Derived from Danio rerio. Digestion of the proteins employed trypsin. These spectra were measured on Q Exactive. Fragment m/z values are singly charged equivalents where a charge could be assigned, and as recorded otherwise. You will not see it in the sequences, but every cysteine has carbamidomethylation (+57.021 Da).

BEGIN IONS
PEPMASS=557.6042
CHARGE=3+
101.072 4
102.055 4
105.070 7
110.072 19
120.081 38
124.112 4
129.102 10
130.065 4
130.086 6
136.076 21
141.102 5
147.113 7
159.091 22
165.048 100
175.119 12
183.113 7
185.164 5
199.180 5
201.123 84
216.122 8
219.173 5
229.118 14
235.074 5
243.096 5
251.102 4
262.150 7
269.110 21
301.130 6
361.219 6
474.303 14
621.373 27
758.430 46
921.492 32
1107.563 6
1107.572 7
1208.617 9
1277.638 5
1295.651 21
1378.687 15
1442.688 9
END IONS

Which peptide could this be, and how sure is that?
1. DLM(+15.99)STWYHFLVSR (99%)

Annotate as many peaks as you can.
ion	m/z
y1	175.119
y2	262.150
y3	361.219
y4	474.303
y5	621.373
y6	758.430
y7	921.492
y8	1107.572
y9	1208.617
y10	1295.651
y11	1442.688
b2	229.118
y10-H2O	1277.638
y11-CH4SO	1378.687
a2	201.123
internal M(+15.99)S	235.074
internal YH	301.130
imm H	110.072
imm F	120.081
imm Y	136.076
imm W	159.091

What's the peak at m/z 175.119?
The annotation at m/z 175.119 is y1, which stands for the last residue (R), charge 1+.